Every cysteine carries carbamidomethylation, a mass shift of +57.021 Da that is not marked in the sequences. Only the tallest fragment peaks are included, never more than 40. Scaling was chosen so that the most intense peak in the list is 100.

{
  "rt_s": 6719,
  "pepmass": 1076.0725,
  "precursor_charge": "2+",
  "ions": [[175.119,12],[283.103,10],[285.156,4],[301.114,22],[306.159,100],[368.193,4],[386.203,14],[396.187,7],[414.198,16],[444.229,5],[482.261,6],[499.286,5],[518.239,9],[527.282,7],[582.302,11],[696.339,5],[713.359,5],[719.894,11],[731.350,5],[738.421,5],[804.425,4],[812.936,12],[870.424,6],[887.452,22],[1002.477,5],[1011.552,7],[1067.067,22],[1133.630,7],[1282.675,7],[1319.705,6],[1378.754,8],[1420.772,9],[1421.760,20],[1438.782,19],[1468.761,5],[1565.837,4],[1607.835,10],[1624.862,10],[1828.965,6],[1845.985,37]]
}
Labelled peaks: 175.119 [y1], 306.159 [y2], 518.239 [y4], 887.452 [y7], 1002.477 [y8], 1438.782 [y12], 719.894 [y12²⁺], 1624.862 [y13], 812.936 [y13²⁺], 1011.552 [y17²⁺], 301.114 [b3], 414.198 [b4], 527.282 [b5], 713.359 [b6], 1845.985 [b16], 870.424 [y7-NH3], 1420.772 [y12-H2O], 1421.760 [y12-NH3], 1607.835 [y13-NH3], 804.425 [y13-NH3²⁺], 283.103 [b3-H2O], 396.187 [b4-H2O], 696.339 [b6-NH3], 1828.965 [b16-NH3], 386.203 [a4], 499.286 [a5], 1067.067 [p-H2O²⁺], 285.156 [int. GNL]
Peptide matches:
- EGNLIWPLLLDNVRPDMR (prob. 99%)
PTMs: none | Matched intensity: 85% | Cleavages seen: 10 of 17 | From protein: NADP-dependent glyceraldehyde-3-phosphate dehydrogenase (KK1_038102, A0A151RDE3) | Protein positions: 370-387 | Neutral mass: 2150.130 Da | Stretches of unproven order: G2-N3, P7-L10, N12-R14, P15-D16

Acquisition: Sample organism: Cajanus cajan. Recorded for this sample: material: leaf. Enzyme used for proteolysis: trypsin. MS used: Q Exactive HF.